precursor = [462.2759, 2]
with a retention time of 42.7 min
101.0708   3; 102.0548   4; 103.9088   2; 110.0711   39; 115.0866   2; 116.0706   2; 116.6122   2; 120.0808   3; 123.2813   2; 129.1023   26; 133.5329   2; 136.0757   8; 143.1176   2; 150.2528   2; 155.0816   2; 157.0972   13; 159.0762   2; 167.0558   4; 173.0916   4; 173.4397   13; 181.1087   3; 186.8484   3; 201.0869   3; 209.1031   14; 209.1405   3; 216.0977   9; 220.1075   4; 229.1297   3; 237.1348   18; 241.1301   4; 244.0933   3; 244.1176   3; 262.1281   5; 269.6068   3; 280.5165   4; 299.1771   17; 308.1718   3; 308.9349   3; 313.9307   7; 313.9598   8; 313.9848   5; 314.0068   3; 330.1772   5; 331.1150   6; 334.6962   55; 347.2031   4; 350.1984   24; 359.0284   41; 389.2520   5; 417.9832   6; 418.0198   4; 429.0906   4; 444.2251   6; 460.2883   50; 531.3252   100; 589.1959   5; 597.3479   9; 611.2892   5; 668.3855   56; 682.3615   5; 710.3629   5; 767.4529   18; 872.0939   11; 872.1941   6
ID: GVVHAITRA (very high)
Monoisotopic mass: 922.5348 Da
Intensity explained: 59%
Backbone bonds with an ion: 5 of 8
Source protein: Protein Wnt-2b (WNT2B, Q93097)
Residues: 149-157
Residues whose order the peaks leave open: G1-V2, T7-A9
Matched peaks: imm(H) 110.0711, a2 129.1023, b2 157.0972, internal-HA-CO 181.1087, internal-HA 209.1031, internal-VH-CO 209.1405, y2-NH3 229.1297, internal-VH 237.1348, internal-VHA 308.1718, y3-NH3 330.1772, y6²⁺ 334.6962, y3 347.2031, y4 460.2883, y5 531.3252, y6 668.3855, y7 767.4529

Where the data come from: organism=Homo sapiens. The peptides under study were measured in the absence of a protease digestion step. The data come from Orbitrap Fusion.